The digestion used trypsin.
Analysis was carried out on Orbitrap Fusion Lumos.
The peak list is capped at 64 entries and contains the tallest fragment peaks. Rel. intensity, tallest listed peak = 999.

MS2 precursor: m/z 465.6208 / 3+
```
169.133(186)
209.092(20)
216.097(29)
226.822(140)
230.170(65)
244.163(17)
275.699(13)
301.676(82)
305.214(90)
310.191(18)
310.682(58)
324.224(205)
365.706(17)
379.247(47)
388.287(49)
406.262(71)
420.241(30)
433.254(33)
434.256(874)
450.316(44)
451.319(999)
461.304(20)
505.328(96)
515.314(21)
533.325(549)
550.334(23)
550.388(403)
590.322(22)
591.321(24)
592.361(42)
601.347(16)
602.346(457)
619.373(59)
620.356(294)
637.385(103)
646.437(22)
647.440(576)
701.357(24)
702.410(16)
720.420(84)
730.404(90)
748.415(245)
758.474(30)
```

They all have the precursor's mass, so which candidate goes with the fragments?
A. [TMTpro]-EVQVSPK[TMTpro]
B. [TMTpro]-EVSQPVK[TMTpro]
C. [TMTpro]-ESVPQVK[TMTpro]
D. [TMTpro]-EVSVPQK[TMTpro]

Answer: B ([TMTpro]-EVSQPVK[TMTpro]). Matched ions (b and y): 3 for A, 9 for B, 5 for C and 4 for D.

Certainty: confident
Peaks accounted for: 216.097 -> int SQ; 275.699 -> y2++; 305.214 -> cleaved tag; 324.224 -> y3++; 406.262 -> a1; 434.256 -> b1; 451.319 -> y1; 505.328 -> a2; 515.314 -> b2-H2O; 533.325 -> b2; 550.388 -> y2; 592.361 -> a3; 602.346 -> b3-H2O; 620.356 -> b3; 647.440 -> y3; 720.420 -> a4; 730.404 -> b4-H2O; 748.415 -> b4; 758.474 -> y4-NH3